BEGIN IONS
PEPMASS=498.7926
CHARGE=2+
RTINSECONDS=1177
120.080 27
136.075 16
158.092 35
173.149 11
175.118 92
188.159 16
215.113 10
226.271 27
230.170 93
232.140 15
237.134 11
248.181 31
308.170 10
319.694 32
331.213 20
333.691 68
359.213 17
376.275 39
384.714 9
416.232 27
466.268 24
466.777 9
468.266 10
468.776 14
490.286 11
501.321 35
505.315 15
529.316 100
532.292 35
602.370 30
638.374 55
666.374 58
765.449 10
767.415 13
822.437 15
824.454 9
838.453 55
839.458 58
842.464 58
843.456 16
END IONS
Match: (+229.16)-EGLHVGR - confident, 99%
PTMs: a TMT 6/10/11-plex tag on the N-terminus | Formula: C40[13C]4H74N13[15N]O12 | Calculated monoisotopic mass: 995.5715 Da | Bond coverage: 6 of 6 | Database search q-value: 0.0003 | From protein: Mitotic interactor and substrate of PLK1 (MISP, Q8IVT2) | Residues: 368-374 | Species: Homo sapiens | Order not fixed by the main ion series: none
Peak labels: {"y1-17": 158.09, "y1": 175.12, "y2-17": 215.11, "whole tag": 230.17, "y2": 232.14, "HV internal": 237.13, "GLH internal": 308.17, "y6^2": 319.69, "y3": 331.21, "b4^2": 333.69, "b1": 359.21, "b2": 416.23, "y4": 468.27, "a3": 501.32, "b3": 529.32, "y6": 638.37, "b4": 666.37, "b5": 765.45}

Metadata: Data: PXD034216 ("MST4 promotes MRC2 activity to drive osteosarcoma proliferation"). The sample material stems from Homo sapiens. Sample conditions: strain: SaOS-2; material: osteosarcoma cells; tmt mix: MST4 overexpression and empty vector control, three replicates each. Protease: trypsin. The peptide ions were fragmented by HCD; the mass spectrometer was Orbitrap Fusion.